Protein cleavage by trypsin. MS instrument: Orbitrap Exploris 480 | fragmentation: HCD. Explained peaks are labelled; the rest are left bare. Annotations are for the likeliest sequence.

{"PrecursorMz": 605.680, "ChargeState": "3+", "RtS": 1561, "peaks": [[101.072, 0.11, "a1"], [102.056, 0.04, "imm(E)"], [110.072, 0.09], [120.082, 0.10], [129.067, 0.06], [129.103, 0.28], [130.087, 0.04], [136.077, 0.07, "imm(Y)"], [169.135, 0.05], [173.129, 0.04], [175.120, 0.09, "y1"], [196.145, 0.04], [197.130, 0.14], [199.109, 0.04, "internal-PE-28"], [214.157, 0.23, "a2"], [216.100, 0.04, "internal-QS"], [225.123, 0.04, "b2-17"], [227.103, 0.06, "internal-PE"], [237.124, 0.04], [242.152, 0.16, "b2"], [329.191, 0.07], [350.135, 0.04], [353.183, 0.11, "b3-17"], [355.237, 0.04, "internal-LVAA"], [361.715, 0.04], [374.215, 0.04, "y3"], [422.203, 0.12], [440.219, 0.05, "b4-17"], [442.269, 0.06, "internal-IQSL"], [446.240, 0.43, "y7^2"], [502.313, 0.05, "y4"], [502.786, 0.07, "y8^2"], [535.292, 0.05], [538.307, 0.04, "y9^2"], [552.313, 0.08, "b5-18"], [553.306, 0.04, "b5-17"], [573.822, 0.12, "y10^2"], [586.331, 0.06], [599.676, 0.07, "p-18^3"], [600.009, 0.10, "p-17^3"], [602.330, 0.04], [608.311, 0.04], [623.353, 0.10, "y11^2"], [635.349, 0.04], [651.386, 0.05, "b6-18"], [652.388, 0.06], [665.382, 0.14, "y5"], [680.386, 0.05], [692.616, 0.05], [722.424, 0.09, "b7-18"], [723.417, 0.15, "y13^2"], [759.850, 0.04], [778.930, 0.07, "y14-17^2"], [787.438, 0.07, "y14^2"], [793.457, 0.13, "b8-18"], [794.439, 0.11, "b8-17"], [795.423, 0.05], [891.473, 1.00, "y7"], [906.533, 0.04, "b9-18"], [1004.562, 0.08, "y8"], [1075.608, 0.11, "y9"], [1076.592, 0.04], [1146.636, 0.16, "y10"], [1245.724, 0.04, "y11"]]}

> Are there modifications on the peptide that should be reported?
No, nothing to report.

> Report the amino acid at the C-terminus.
Arginine, written R.

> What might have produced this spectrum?
QIQSLVAALPEYKQAR (confidence 0.99)